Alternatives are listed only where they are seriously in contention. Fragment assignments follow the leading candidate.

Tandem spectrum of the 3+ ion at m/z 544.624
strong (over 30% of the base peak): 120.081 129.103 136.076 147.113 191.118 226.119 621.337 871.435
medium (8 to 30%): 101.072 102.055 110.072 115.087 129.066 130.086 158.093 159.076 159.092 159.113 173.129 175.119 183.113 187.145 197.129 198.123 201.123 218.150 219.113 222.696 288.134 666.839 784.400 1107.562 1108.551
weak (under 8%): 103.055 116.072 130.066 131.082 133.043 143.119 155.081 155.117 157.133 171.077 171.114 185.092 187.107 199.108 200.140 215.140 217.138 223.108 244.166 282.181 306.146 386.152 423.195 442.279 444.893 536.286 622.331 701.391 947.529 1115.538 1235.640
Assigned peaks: 101.072 (Q immonium); 102.055 (E immonium); 120.081 (F immonium); 129.103 (y1-H2O+); 130.086 (y1-NH3+); 133.043 (C(cam) immonium); 147.113 (y1+); 173.129 (a2+); 183.113 (b2-H2O+); 200.140 (y2-H2O+); 201.123 (b2+); 218.150 (y2+); 282.181 (b3-H2O+); 386.152 (internal PQC(+57.02)); 444.893 (y11+++); 666.839 (y11++); 701.391 (y6+); 947.529 (y8+); 1107.562 (y9+)
Possible sequences: {"LSVPQC(+57.02)FVRPTEAK": "confident"}
Mods: carbamidomethylation on C6; Share of listed intensity explained: 43%; From protein: ATP-dependent RNA helicase DHX15 (DHX15, O43143); Residues: 594-607; Order not fixed by the main ion series: L1-S2, P4-Q5, F7-V8, R9-E12

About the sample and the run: The sample derives from Homo sapiens. Fragmented by HCD.